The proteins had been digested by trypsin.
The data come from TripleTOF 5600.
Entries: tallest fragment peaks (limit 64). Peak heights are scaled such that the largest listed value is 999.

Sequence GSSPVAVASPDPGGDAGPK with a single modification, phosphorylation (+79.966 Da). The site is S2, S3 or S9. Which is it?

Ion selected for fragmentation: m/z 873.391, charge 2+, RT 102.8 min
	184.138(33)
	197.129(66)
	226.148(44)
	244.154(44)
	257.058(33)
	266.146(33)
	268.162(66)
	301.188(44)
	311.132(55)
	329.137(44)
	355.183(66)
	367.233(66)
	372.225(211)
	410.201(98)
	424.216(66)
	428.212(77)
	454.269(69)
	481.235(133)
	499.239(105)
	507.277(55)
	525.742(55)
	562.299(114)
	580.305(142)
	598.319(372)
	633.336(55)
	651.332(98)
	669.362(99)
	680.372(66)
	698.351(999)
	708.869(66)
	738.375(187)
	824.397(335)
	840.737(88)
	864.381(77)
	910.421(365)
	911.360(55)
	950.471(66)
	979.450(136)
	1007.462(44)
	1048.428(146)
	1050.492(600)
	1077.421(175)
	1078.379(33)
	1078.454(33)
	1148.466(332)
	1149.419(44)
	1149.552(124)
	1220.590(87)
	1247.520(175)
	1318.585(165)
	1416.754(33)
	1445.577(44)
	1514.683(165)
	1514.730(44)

There is a fit between b7 at 598.319, y11 at 1077.421 and y12 at 1148.466 and S9, and none between b7 at 598.319, y11 at 1077.421 and y12 at 1148.466 and S3. It is S9, and not S2, that fits b7 at 598.319, y11 at 1077.421 and y12 at 1148.466. S9 is the site: GSSPVAVAS(+79.97)PDPGGDAGPK.

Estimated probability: 99%
Peaks accounted for:
internal-PV	197.129
y3	301.188
b4-H2O	311.132
internal-PVAV	367.233
y4	372.225
b5-H2O	410.201
b5	428.212
b6-H2O	481.235
y12-H3PO4^2	525.742
b7-H2O	580.305
b7	598.319
b8	669.362
y8	698.351
y16-H3PO4^2	708.869
b9-H3PO4	738.375
prec-H3PO4^2	824.397
prec-H2O^2	864.381
y10	910.421
b11-H3PO4	950.471
y11-H3PO4	979.450
b11	1048.428
y12-H3PO4	1050.492
y11	1077.421
y12	1148.466
y13-H3PO4	1149.552
y14-H3PO4	1220.590
y13	1247.520
y14	1318.585
b16	1445.577
y16	1514.683